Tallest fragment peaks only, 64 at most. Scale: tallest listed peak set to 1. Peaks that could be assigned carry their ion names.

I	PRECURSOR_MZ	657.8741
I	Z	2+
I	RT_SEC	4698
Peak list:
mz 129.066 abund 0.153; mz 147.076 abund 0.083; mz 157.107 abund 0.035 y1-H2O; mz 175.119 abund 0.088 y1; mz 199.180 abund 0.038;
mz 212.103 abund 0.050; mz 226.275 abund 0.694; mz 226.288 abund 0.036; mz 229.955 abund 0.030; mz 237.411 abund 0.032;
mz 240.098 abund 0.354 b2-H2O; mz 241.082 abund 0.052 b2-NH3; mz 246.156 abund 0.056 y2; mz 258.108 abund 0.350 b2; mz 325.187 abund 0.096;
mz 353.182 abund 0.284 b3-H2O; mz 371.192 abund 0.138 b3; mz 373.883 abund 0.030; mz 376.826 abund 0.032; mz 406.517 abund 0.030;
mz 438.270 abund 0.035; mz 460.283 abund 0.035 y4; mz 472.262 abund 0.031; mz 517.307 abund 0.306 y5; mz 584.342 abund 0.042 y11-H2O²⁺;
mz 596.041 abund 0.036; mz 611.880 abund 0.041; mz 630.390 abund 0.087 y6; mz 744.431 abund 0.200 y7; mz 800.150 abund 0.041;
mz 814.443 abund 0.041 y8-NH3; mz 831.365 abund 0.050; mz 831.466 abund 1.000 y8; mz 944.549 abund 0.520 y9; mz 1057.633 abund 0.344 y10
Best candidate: EQLLSNLGTIAR (firm, 99%)
Calculated monoisotopic mass: 1313.7303 Da
Matched intensity: 72%
Source protein: Heat shock protein 90C (HSP90C, Q66T67)
Residues: 164-175
Protein's organism: Chlamydomonas reinhardtii
Residues whose order the peaks leave open: E1-Q2, T9-I10

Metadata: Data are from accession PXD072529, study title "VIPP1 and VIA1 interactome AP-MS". Species in the dataset: Synechocystis sp. PCC 6803 and Chlamydomonas reinhardtii. Sample conditions: extract: co-immunoprecipitation eluate, in-gel trypsin digest. The sample was digested using trypsin. Frag. method: HCD.